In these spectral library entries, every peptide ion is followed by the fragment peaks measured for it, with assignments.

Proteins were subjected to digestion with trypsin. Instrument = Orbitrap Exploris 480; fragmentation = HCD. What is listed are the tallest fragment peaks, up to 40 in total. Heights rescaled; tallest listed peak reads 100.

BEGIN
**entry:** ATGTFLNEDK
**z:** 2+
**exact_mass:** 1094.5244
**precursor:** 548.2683
m/z	intensidad	asignación
100.076	10.5
110.071	9.6
120.081	11.7	immonium F
127.087	5.0
129.102	12.9	y(1)-H2O
136.076	11.6
145.097	21.0	a(2)
147.113	15.5	y(1)
157.134	5.8
159.113	12.2
173.092	14.2	b(2)
173.128	6.8
175.119	6.9
178.053	14.6
187.108	6.1
195.077	5.6
212.103	5.8	b(3)-H2O
249.160	11.4
260.197	11.2
261.127	9.2
277.154	5.9
289.122	34.1
303.130	8.4
389.222	6.6
402.205	6.4
417.217	5.0
466.302	5.3
484.313	100.0
498.783	5.5
505.225	11.0	y(4)
530.301	6.7
538.298	7.8
560.340	12.4
587.325	5.6
618.310	14.4	y(5)
651.383	12.4
765.377	14.2	y(6)
866.426	6.2	y(7)
905.437	5.3	y(8)-H2O
923.447	28.8	y(8)
END
How sure: 99%

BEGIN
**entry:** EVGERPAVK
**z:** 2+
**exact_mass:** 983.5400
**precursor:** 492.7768
m/z	intensidad	asignación
102.055	12.2	a(1)
110.071	21.8
129.102	38.1	y(1)-H2O
130.086	35.9	y(1)-NH3
136.076	4.1
143.118	5.1
147.113	57.6	y(1)
175.119	3.3
183.113	24.2
187.071	4.3	int. GE
201.123	81.9	a(2)
211.108	10.1	b(2)-H2O
229.118	13.0	b(2)
246.181	8.6	y(2)
343.173	3.4	int. GER
378.721	6.6	y(7) 2+
391.233	3.8
414.271	7.2	y(4)
428.256	19.9	y(8) 2+
483.772	91.7	precursor-H2O 2+
553.272	10.5	b(5)-H2O
570.372	7.0	y(5)
571.284	4.4	b(5)
596.243	5.2
610.330	5.9
628.341	6.8
674.331	4.5
693.368	4.2
699.413	3.9	y(6)
711.377	3.5
715.373	4.3
721.360	26.9	b(7)-H2O
738.426	4.8	y(7)-H2O
739.363	11.1
756.436	100.0	y(7)
792.436	18.2
810.447	17.2	a(8)
820.431	25.2	b(8)-H2O
838.442	28.9	b(8)
855.504	6.5	y(8)
END
How sure: 99%

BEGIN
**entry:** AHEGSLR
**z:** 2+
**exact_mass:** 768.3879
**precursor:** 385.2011
m/z	intensidad	asignación
110.071	100.0	immonium H
129.102	26.2
136.087	4.9
138.066	6.2
147.113	8.1
158.092	5.2	y(1)-NH3
166.061	13.5
171.149	15.4
175.119	25.4	y(1)
181.108	20.1	a(2)
183.063	18.1
192.077	17.2
197.078	12.8
209.103	52.2	b(2)
211.057	6.9
211.094	15.8
225.043	5.9
225.073	24.2
226.155	4.9
235.119	8.4
239.114	6.8
244.166	11.6
261.123	7.0
300.663	6.2
316.692	6.8
336.190	5.4
338.146	6.9	b(3)
349.189	6.1
349.683	63.9	y(6) 2+
367.210	7.3
367.682	12.5
376.219	6.5
389.218	7.8
432.256	29.2	y(4)
471.257	4.9
543.289	6.1	y(5)-H2O
561.299	81.2	y(5)
572.303	11.1
632.378	23.7
671.372	7.4
END
How sure: 95%